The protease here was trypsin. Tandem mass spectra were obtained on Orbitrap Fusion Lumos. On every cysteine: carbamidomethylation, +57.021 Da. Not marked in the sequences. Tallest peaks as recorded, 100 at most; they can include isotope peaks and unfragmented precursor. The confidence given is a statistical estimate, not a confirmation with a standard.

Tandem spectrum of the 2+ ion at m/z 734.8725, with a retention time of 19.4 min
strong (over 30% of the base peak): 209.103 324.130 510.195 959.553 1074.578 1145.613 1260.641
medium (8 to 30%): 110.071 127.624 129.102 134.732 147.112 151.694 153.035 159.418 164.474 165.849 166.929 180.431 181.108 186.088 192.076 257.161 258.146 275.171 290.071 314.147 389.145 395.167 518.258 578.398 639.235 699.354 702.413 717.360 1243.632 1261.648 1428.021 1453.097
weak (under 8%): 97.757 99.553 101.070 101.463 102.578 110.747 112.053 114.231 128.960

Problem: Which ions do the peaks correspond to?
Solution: {"101.070": "immonium Q", "110.071": "immonium H", "129.102": "y1-H2O+", "147.112": "y1+", "181.108": "a2+", "209.103": "b2+", "257.161": "y2-H2O+", "258.146": "y2-NH3+", "275.171": "y2+", "324.130": "b3+", "395.167": "b4+", "510.195": "b5+", "639.235": "b6+", "699.354": "y12++", "702.413": "y6+", "959.553": "y8+", "1074.578": "y9+", "1145.613": "y10+", "1260.641": "y11+", "1261.648": "y11+ isotope"}

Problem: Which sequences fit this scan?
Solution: AHDAN[+0.9840]EKLSNIQK
Est. probability: 99%

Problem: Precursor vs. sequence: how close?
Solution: Error in ppm: -0.9 (calculated m/z 734.8732).

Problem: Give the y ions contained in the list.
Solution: y1, y2, y6, y8, y9, y10, y11 and y12.